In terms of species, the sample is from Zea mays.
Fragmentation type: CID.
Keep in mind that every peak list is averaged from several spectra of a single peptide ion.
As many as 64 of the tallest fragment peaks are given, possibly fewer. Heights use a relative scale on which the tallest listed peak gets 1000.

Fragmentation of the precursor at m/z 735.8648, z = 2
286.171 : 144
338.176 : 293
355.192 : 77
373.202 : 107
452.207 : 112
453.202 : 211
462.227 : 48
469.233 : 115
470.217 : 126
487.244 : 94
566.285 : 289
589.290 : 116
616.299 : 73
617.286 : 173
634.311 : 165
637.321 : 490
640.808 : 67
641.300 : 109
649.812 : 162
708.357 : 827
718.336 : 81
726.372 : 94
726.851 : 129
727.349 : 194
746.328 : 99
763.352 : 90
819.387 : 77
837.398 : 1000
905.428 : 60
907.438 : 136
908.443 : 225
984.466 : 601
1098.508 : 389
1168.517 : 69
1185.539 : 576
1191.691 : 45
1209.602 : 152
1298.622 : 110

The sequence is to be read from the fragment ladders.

The precursor at m/z 735.8648, charge 2+, has a neutral mass of 1469.715 Da.

The y ions, taken from the C-terminus, build up from water plus a proton (19.018):
y2 338.176: +319.158 = tentatively R + Y, order unknown
y3 453.202: +115.026 = D
y4 566.285: +113.083 = L/I
y5 637.321: +71.036 = A
y6 708.357: +71.036 = A
y7 837.398: +129.041 = E
y8 984.466: +147.068 = F
y9 1098.508: +114.042 = N
y10 1185.539: +87.031 = S
y11 1298.622: +113.083 = L/I
Interval from the last y ion to the full peptide (MH+): 172.10 = tentatively A + T, order unknown

Stepping through the b ions from the N-terminus, beginning from a proton (1.007):
b(n) 286.171: +285.164 = tentatively V + W, order unknown
b(n) 373.202: +87.031 = S
b(n) 487.244: +114.042 = N
b(n) 634.311: +147.067 = F
b(n) 763.352: +129.041 = E
b(n) 905.428: +142.076 = maybe A + A

Together the steps give [gap 172.10]LSNFEAALD[gap 319.158], with each open stretch written as its mass. L = Leu or Ile.

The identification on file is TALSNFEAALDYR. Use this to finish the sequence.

Gap 172.10 -> TA (172.085)
Gap 319.158 -> YR (319.164)
The peptide's calculated mass is 1469.715 Da.

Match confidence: 0.99
Peak identities: {"y2": 338.176, "y3": 453.202, "y4": 566.285, "y5": 637.321, "y6": 708.357, "y7": 837.398, "y8": 984.466, "y9": 1098.508, "y10": 1185.539, "y11": 1298.622, "y11++": 649.812, "b3": 286.171, "b4": 373.202, "b5": 487.244, "b6": 634.311, "b7": 763.352, "b9": 905.428, "y7-H2O": 819.387, "y10-NH3": 1168.517, "y11-H2O++": 640.808, "y11-NH3++": 641.300, "b4-H2O": 355.192, "b5-H2O": 469.233, "b5-NH3": 470.217, "b6-H2O": 616.299, "b6-NH3": 617.286, "b7-NH3": 746.328, "precursor-H2O++": 726.851, "precursor-NH3++": 727.349, "LSNF internal": 462.227}